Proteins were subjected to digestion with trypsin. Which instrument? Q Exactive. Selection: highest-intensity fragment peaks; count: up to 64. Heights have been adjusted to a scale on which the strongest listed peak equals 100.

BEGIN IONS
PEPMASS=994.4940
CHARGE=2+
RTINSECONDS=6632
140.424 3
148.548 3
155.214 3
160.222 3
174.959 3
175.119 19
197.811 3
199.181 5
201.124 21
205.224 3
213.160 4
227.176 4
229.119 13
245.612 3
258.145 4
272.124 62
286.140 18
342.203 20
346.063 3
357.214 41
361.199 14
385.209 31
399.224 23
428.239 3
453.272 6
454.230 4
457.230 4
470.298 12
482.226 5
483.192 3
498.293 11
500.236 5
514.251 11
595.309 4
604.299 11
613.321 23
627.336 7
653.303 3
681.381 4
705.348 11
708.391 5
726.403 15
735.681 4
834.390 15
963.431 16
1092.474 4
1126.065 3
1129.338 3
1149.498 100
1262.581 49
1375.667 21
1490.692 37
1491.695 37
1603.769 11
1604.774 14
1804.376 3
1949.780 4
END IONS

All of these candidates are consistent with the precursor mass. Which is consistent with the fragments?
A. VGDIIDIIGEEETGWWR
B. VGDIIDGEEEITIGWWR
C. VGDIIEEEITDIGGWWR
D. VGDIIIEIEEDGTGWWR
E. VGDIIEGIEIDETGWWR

Option A.

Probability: 99%
Explained peaks: 1149.498 = y9, 272.124 = b3, 1262.581 = y10, 357.214 = a4, 1491.695 = y12+i, 1490.692 = y12, 385.209 = b4, 613.321 = b6, 399.224 = internal GDII, 1375.667 = y11, 201.124 = internal DI-CO, 342.203 = internal DII, 175.119 = y1, 286.140 = internal GDI, 963.431 = y7, 834.390 = y6, 726.403 = b7, 1604.774 = y13+i, 361.199 = y2, 229.119 = internal DI, 470.298 = a5, 604.299 = y4, 705.348 = y5, 1603.769 = y13, 498.293 = b5, 199.181 = internal II-CO, 708.391 = b7-H2O, 1092.474 = y8, 227.176 = internal II, 457.230 = internal DIID, 595.309 = b6-H2O